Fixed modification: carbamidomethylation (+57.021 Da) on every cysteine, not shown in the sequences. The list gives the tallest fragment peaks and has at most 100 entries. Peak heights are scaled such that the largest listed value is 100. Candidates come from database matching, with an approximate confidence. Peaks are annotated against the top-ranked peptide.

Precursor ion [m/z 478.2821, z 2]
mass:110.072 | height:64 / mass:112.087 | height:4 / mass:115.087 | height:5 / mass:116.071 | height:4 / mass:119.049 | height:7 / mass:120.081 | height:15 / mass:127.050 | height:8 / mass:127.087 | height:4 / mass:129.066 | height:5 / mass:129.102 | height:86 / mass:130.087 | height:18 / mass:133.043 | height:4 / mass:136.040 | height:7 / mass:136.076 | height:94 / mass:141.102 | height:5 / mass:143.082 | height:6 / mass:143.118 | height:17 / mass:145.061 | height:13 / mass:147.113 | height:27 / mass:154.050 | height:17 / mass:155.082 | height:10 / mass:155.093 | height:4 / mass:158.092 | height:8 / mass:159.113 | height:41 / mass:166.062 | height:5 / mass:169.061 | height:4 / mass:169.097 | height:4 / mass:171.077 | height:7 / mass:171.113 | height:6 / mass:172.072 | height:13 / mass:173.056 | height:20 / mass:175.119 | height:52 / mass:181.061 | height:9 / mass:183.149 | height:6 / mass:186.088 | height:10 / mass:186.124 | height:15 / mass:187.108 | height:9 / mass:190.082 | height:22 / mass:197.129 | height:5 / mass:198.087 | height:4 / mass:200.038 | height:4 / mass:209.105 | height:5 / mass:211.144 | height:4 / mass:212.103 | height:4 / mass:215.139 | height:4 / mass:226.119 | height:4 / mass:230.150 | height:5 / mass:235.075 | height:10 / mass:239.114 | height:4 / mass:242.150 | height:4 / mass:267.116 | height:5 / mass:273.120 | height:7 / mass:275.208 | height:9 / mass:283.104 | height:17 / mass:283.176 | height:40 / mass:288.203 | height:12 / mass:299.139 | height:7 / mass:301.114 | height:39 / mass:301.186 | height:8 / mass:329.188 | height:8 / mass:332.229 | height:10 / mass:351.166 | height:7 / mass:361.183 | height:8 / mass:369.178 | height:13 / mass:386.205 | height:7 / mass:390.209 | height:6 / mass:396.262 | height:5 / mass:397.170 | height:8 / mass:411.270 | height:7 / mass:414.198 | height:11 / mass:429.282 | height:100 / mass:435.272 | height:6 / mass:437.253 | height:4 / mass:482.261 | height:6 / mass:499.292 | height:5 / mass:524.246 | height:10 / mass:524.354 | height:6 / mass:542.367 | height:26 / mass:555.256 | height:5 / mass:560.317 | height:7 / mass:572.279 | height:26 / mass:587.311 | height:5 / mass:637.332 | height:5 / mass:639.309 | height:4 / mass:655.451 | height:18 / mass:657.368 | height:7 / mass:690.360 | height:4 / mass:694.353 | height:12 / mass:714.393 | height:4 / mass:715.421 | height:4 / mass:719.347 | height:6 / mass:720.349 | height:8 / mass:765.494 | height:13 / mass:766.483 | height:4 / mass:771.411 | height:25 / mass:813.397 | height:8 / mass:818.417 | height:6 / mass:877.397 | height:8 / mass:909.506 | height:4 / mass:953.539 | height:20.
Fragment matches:
147.113  y1+ +K
275.208  y2+ +K
332.229  y3+ +G
429.282  y4+ +P
542.367  y5+ +L
655.451  y6+ +L
172.072  b2+ +NG
301.114  b3+ +E
414.198  b4+ +L
129.102  y1-H2O+
130.087  y1-NH3+
411.270  y4-H2O+
766.483  y7-H2O+
283.104  b3-H2O+
397.170  b4-NH3+
273.120  a3+
386.205  a4+
283.176  internal-PGK
396.262  internal-LPGK
Candidates:
1) NGELLPGKK: very strong
PTMs: none
Molecular formula: C42H74N12O13
Precursor mass error: -0.2 ppm
Share of listed intensity explained: 35%
Bond coverage: 7 of 8
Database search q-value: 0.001
Source protein: RNA polymerase II transcriptional coactivator-like (LOC113502871, A0A7E5WI86)
Location: 111-119
Species: Trichoplusia ni
Precursor neutral mass: 954.550 Da

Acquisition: The study covers Spodoptera frugiperda and Trichoplusia ni. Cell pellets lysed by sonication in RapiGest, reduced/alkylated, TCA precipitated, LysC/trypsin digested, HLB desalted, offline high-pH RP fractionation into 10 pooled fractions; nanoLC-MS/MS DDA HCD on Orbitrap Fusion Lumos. Sample conditions: strain: Sf21; material: cells; extract: tryptic peptides, high pH reversed-phase prefractionated; method: MaxQuant Andromeda peak list, HCD FTMS. Protein cleavage by trypsin. These are deconvoluted peaks, so an ion of higher charge, the precursor included, can appear at its 1+ m/z.